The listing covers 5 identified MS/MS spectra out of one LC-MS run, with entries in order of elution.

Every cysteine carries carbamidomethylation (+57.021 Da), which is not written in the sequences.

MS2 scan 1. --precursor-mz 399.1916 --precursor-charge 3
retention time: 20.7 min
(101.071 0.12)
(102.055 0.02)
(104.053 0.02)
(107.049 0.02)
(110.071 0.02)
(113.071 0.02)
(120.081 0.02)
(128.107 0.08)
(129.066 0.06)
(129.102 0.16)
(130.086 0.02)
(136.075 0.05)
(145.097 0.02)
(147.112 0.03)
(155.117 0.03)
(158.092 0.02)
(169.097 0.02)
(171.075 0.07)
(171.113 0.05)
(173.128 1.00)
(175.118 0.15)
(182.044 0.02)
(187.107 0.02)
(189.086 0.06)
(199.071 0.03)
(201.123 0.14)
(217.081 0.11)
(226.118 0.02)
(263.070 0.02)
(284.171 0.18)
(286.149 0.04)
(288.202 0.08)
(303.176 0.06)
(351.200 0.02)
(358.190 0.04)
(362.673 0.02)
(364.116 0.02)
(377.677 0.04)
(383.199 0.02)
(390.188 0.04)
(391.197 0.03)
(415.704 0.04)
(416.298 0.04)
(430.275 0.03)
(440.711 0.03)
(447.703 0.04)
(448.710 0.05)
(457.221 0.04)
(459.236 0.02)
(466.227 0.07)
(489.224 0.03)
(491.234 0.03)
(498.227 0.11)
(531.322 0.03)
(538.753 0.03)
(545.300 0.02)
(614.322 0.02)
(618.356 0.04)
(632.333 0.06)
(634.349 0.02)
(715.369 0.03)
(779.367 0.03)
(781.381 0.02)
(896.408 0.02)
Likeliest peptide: TVTDM[Oxidation]SEQLR
Confidence in the match: high
Chemical formula: C47H82N14O20S
Protein: Uncharacterized protein (MARPO_0193s0017, A0A2R6W128)
Position in protein: 221-230
Order not fixed by the main ion series: T1-V2, E7-Q8
Fragment ions:
(101.071 0.12) imm Q
(102.055 0.02) imm E
(104.053 0.02) imm M
(107.049 0.02) ?
(110.071 0.02) ?
(113.071 0.02) ?
(120.081 0.02) ?
(128.107 0.08) ?
(129.066 0.06) ?
(129.102 0.16) ?
(130.086 0.02) ?
(136.075 0.05) ?
(145.097 0.02) ?
(147.112 0.03) ?
(155.117 0.03) ?
(158.092 0.02) y1-NH3
(169.097 0.02) ?
(171.075 0.07) ?
(171.113 0.05) ?
(173.128 1.00) a2
(175.118 0.15) y1
(182.044 0.02) ?
(187.107 0.02) ?
(189.086 0.06) internal TD-CO
(199.071 0.03) internal TD-H2O
(201.123 0.14) b2
(217.081 0.11) internal TD
(226.118 0.02) ?
(263.070 0.02) internal DM[Oxidation]
(284.171 0.18) ?
(286.149 0.04) ?
(288.202 0.08) y2
(303.176 0.06) ?
(351.200 0.02) ?
(358.190 0.04) y6-CH4SO++
(362.673 0.02) ?
(364.116 0.02) internal TDM[Oxidation]
(377.677 0.04) ?
(383.199 0.02) ?
(390.188 0.04) y6++
(391.197 0.03) ?
(415.704 0.04) y7-CH4SO++
(416.298 0.04) ?
(430.275 0.03) ?
(440.711 0.03) ?
(447.703 0.04) y7++
(448.710 0.05) ?
(457.221 0.04) ?
(459.236 0.02) ?
(466.227 0.07) y8-CH4SO++
(489.224 0.03) y8-H2O++
(491.234 0.03) ?
(498.227 0.11) y8++
(531.322 0.03) ?
(538.753 0.03) y9-H2O++
(545.300 0.02) y4
(614.322 0.02) y5-H2O
(618.356 0.04) ?
(632.333 0.06) y5
(634.349 0.02) ?
(715.369 0.03) y6-CH4SO
(779.367 0.03) y6
(781.381 0.02) ?
(896.408 0.02) ?

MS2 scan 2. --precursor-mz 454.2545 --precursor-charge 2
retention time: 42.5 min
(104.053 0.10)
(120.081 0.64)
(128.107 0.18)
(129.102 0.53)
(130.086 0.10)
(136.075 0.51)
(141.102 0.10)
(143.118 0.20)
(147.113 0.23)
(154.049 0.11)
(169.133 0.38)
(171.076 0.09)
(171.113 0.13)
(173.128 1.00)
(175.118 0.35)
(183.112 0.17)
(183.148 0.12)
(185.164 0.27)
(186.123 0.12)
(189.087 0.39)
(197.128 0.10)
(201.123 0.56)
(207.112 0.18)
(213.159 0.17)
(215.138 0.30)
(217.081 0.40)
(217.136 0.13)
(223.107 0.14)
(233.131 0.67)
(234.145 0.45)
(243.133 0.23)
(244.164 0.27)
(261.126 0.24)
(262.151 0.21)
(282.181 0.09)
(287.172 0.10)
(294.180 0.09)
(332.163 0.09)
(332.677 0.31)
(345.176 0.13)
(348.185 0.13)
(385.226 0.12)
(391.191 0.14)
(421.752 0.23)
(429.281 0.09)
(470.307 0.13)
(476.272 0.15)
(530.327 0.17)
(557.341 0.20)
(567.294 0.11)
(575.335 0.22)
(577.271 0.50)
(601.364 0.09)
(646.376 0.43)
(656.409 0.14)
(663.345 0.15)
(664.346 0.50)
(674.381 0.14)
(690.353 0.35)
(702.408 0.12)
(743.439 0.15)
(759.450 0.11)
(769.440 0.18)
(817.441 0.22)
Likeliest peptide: M[Oxidation]LAVLESK picked at isotope +1
Confidence in the match: fairly high
Could also be: KGAYFPPK [very low]
Different peptides fit this precursor.
Chemical formula: C39H71N9O13S
Order not fixed by the main ion series: M1-L2, L5-E6
Fragment ions (top candidate):
(104.053 0.10) imm M
(120.081 0.64) ?
(128.107 0.18) ?
(129.102 0.53) y1-H2O
(130.086 0.10) y1-NH3
(136.075 0.51) ?
(141.102 0.10) ?
(143.118 0.20) ?
(147.113 0.23) y1
(154.049 0.11) ?
(169.133 0.38) ?
(171.076 0.09) ?
(171.113 0.13) ?
(173.128 1.00) ?
(175.118 0.35) ?
(183.112 0.17) ?
(183.148 0.12) ?
(185.164 0.27) ?
(186.123 0.12) ?
(189.087 0.39) ?
(197.128 0.10) b2-CH4SO
(201.123 0.56) ?
(207.112 0.18) ?
(213.159 0.17) ?
(215.138 0.30) ?
(217.081 0.40) ?
(217.136 0.13) ?
(223.107 0.14) ?
(233.131 0.67) a2
(234.145 0.45) y2
(243.133 0.23) ?
(244.164 0.27) ?
(261.126 0.24) b2
(262.151 0.21) ?
(282.181 0.09) ?
(287.172 0.10) ?
(294.180 0.09) ?
(332.163 0.09) b3
(332.677 0.31) ?
(345.176 0.13) y3-H2O
(348.185 0.13) ?
(385.226 0.12) ?
(391.191 0.14) ?
(421.752 0.23) p-CH4SO++
(429.281 0.09) ?
(470.307 0.13) ?
(476.272 0.15) y4
(530.327 0.17) ?
(557.341 0.20) ?
(567.294 0.11) ?
(575.335 0.22) y5
(577.271 0.50) ?
(601.364 0.09) ?
(646.376 0.43) y6
(656.409 0.14) ?
(663.345 0.15) ?
(664.346 0.50) ?
(674.381 0.14) ?
(690.353 0.35) ?
(702.408 0.12) ?
(743.439 0.15) ?
(759.450 0.11) ?
(769.440 0.18) ?
(817.441 0.22) ?

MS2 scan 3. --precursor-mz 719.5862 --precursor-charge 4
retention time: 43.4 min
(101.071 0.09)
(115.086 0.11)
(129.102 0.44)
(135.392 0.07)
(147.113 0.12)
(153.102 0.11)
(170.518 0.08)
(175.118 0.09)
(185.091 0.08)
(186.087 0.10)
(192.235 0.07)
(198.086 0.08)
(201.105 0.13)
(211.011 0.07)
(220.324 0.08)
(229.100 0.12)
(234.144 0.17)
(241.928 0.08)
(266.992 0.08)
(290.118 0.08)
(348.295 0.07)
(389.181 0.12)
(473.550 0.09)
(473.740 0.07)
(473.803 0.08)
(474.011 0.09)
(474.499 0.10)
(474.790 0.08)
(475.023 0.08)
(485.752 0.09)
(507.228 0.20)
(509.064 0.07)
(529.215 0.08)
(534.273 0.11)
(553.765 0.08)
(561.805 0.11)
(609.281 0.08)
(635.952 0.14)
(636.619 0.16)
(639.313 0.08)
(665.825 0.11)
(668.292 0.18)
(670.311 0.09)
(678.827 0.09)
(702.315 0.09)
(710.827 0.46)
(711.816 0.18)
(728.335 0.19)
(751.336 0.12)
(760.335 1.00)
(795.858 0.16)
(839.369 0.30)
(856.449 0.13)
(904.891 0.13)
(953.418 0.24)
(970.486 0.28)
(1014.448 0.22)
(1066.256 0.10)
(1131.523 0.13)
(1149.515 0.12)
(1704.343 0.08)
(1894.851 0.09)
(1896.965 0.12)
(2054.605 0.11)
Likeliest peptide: VKQDSLGQNPMSAPSGESAEM[Oxidation]HGTSVSK
Confidence in the match: fairly high
Chemical formula: C116H191N35O46S2
Order not fixed by the main ion series: V1-Q8, G16-E17, S18-V26
Fragment ions:
(101.071 0.09) imm Q
(115.086 0.11) ?
(129.102 0.44) y1-H2O
(135.392 0.07) ?
(147.113 0.12) y1
(153.102 0.11) ?
(170.518 0.08) ?
(175.118 0.09) ?
(185.091 0.08) internal PS
(186.087 0.10) internal GQ
(192.235 0.07) ?
(198.086 0.08) ?
(201.105 0.13) internal PM-CO
(211.011 0.07) ?
(220.324 0.08) ?
(229.100 0.12) internal PM
(234.144 0.17) y2
(241.928 0.08) ?
(266.992 0.08) ?
(290.118 0.08) internal MSA
(348.295 0.07) ?
(389.181 0.12) ?
(473.550 0.09) ?
(473.740 0.07) ?
(473.803 0.08) ?
(474.011 0.09) ?
(474.499 0.10) ?
(474.790 0.08) ?
(475.023 0.08) ?
(485.752 0.09) b9++
(507.228 0.20) y15+++
(509.064 0.07) ?
(529.215 0.08) ?
(534.273 0.11) b10++
(553.765 0.08) ?
(561.805 0.11) ?
(609.281 0.08) ?
(635.952 0.14) y19+++
(636.619 0.16) ?
(639.313 0.08) ?
(665.825 0.11) ?
(668.292 0.18) y13++
(670.311 0.09) b13-NH3++
(678.827 0.09) b13++
(702.315 0.09) ?
(710.827 0.46) ?
(711.816 0.18) y14++
(728.335 0.19) y15-CH4SO++
(751.336 0.12) y15-H2O++
(760.335 1.00) y15++
(795.858 0.16) y16++
(839.369 0.30) y17++
(856.449 0.13) b8
(904.891 0.13) y18++
(953.418 0.24) y19++
(970.486 0.28) b9
(1014.448 0.22) ?
(1066.256 0.10) ?
(1131.523 0.13) y11-H2O
(1149.515 0.12) y11
(1704.343 0.08) ?
(1894.851 0.09) ?
(1896.965 0.12) ?
(2054.605 0.11) ?

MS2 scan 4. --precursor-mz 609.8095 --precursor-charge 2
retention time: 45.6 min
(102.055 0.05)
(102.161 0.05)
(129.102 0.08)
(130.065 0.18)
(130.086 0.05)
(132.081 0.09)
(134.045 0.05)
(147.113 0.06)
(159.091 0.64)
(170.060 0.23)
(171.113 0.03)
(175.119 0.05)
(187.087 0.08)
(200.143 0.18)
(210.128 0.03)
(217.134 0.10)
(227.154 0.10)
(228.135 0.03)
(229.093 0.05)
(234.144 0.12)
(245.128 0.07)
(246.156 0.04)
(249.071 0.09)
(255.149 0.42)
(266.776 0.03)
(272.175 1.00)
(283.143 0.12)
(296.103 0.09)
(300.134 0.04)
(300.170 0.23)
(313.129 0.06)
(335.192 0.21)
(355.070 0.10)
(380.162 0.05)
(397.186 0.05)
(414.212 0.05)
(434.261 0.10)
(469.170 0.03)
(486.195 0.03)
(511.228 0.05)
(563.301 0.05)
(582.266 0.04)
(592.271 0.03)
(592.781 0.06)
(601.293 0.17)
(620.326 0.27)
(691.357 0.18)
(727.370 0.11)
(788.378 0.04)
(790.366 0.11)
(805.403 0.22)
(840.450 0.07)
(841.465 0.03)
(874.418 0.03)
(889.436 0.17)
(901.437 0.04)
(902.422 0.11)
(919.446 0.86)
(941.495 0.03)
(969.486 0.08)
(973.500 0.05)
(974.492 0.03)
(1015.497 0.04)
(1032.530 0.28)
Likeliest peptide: WLNNAGEVTSK
Confidence in the match: high
Chemical formula: C53H83N15O18
Protein: Uncharacterized protein (AXG93_3022s1080, A0A176VDD6)
Position in protein: 153-163
Order not fixed by the main ion series: none
Fragment ions:
(102.055 0.05) imm E
(102.161 0.05) ?
(129.102 0.08) y1-H2O
(130.065 0.18) ?
(130.086 0.05) y1-NH3
(132.081 0.09) ?
(134.045 0.05) ?
(147.113 0.06) y1
(159.091 0.64) imm W
(170.060 0.23) ?
(171.113 0.03) ?
(175.119 0.05) ?
(187.087 0.08) ?
(200.143 0.18) ?
(210.128 0.03) ?
(217.134 0.10) ?
(227.154 0.10) ?
(228.135 0.03) internal LN
(229.093 0.05) internal NN
(234.144 0.12) y2
(245.128 0.07) ?
(246.156 0.04) ?
(249.071 0.09) ?
(255.149 0.42) ?
(266.776 0.03) ?
(272.175 1.00) a2
(283.143 0.12) ?
(296.103 0.09) ?
(300.134 0.04) ?
(300.170 0.23) b2
(313.129 0.06) ?
(335.192 0.21) y3
(355.070 0.10) ?
(380.162 0.05) ?
(397.186 0.05) b3-NH3
(414.212 0.05) b3
(434.261 0.10) y4
(469.170 0.03) ?
(486.195 0.03) ?
(511.228 0.05) b4-NH3
(563.301 0.05) y5
(582.266 0.04) b5-NH3
(592.271 0.03) ?
(592.781 0.06) ?
(601.293 0.17) p-NH3++
(620.326 0.27) y6
(691.357 0.18) y7
(727.370 0.11) ?
(788.378 0.04) y8-NH3
(790.366 0.11) ?
(805.403 0.22) y8
(840.450 0.07) ?
(841.465 0.03) ?
(874.418 0.03) ?
(889.436 0.17) ?
(901.437 0.04) y9-H2O
(902.422 0.11) y9-NH3
(919.446 0.86) y9
(941.495 0.03) ?
(969.486 0.08) ?
(973.500 0.05) ?
(974.492 0.03) ?
(1015.497 0.04) y10-NH3
(1032.530 0.28) y10

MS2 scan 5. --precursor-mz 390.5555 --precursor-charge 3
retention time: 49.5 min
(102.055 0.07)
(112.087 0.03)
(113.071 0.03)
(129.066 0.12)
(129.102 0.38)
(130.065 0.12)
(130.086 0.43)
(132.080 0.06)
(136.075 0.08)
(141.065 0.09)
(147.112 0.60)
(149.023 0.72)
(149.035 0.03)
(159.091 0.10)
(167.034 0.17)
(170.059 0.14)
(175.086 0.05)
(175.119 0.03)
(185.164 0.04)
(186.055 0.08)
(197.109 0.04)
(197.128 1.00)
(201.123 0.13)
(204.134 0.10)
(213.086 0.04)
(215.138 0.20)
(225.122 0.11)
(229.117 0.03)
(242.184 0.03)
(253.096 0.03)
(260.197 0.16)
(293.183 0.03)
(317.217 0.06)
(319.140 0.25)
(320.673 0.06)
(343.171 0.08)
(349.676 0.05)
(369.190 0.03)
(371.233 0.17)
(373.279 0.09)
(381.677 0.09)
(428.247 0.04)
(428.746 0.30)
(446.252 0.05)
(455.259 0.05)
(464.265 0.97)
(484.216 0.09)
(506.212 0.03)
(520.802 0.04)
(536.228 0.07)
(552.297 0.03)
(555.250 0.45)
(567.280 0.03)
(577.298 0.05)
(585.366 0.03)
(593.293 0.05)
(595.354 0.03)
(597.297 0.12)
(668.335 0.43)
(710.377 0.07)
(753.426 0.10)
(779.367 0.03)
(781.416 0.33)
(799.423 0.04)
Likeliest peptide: ELADRPDILK
Confidence in the match: high
Chemical formula: C51H88N14O17
Protein: Cytochrome P450 (AXG93_3218s1280, A0A176WJC2)
Position in protein: 337-346
Order not fixed by the main ion series: P6-D7
Fragment ions:
(102.055 0.07) a1
(112.087 0.03) imm R-NH3
(113.071 0.03) ?
(129.066 0.12) ?
(129.102 0.38) y1-H2O
(130.065 0.12) ?
(130.086 0.43) y1-NH3
(132.080 0.06) ?
(136.075 0.08) ?
(141.065 0.09) ?
(147.112 0.60) y1
(149.023 0.72) ?
(149.035 0.03) ?
(159.091 0.10) ?
(167.034 0.17) ?
(170.059 0.14) ?
(175.086 0.05) ?
(175.119 0.03) ?
(185.164 0.04) ?
(186.055 0.08) ?
(197.109 0.04) ?
(197.128 1.00) ?
(201.123 0.13) ?
(204.134 0.10) ?
(213.086 0.04) ?
(215.138 0.20) a2
(225.122 0.11) b2-H2O
(229.117 0.03) ?
(242.184 0.03) y2-H2O
(253.096 0.03) ?
(260.197 0.16) y2
(293.183 0.03) y5++
(317.217 0.06) ?
(319.140 0.25) ?
(320.673 0.06) ?
(343.171 0.08) internal ADR
(349.676 0.05) ?
(369.190 0.03) internal DRP
(371.233 0.17) y6++
(373.279 0.09) y3
(381.677 0.09) ?
(428.247 0.04) ?
(428.746 0.30) y7++
(446.252 0.05) ?
(455.259 0.05) y8-H2O++
(464.265 0.97) y8++
(484.216 0.09) internal DRPD
(506.212 0.03) ?
(520.802 0.04) y9++
(536.228 0.07) ?
(552.297 0.03) ?
(555.250 0.45) ?
(567.280 0.03) ?
(577.298 0.05) ?
(585.366 0.03) ?
(593.293 0.05) ?
(595.354 0.03) ?
(597.297 0.12) ?
(668.335 0.43) ?
(710.377 0.07) ?
(753.426 0.10) ?
(779.367 0.03) b7-H2O
(781.416 0.33) ?
(799.423 0.04) ?

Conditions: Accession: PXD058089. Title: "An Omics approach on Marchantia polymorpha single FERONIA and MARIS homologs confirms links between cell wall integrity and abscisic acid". Source species: Marchantia polymorpha. Conditions of this sample: run type: fraction series; material: thallus with rhizoids; pooled conditions: Tak-1, Tak-2, Mpfer-1, Mpmri-1; extract: strong cation exchange fractionation; fraction: SCX fraction 7. Cleaved with trypsin. Instrument: Q Exactive Plus (fragmentation by HCD).